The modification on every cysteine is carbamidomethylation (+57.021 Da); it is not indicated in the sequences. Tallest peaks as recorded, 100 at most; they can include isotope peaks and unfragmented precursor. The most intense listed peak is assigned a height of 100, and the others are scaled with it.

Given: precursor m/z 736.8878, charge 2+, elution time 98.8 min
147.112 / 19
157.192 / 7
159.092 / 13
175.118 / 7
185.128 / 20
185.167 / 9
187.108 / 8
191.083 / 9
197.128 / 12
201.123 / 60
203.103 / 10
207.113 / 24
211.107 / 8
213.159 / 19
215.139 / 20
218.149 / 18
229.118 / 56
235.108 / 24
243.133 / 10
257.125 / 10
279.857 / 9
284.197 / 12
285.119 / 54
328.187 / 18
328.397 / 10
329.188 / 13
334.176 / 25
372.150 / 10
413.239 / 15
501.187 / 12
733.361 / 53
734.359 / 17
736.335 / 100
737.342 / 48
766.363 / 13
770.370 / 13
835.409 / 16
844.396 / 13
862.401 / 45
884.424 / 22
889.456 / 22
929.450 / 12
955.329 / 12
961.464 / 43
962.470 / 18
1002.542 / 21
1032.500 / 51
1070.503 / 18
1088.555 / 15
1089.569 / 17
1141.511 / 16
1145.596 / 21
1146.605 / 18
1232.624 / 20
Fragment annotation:
ion	m/z
y1 +K	147.112
y7	733.361
y8 +E	862.401
y9 +V	961.464
y10 +A	1032.500
y11 +L	1145.596
b2 +EV	229.118
b3 +V	328.187
y8-18	844.396
b2-18	211.107
a2	201.123
internal VLA	284.197
internal LAVE	413.239
y7 iso1	734.359
y9 iso1	962.470
y11 iso1	1146.605
Possible peptides:
- EVVLAVEGPTAEMK, probability 0.99
Mods: none; Molecular formula: C64H109N15O22S; Precursor error: +1.2 ppm; Bond coverage: 7 of 13; Precursor neutral mass: 1471.761 Da; Residues whose order the peaks leave open: E1-V2, G8-M13

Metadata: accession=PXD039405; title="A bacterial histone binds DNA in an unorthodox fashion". The sample: organism: Bdellovibrio bacteriovorus; material: cells; extract: whole cell extract; method: Q Exactive, HCD, 120 min gradient. Digestion enzyme: trypsin. Fragmentation by HCD.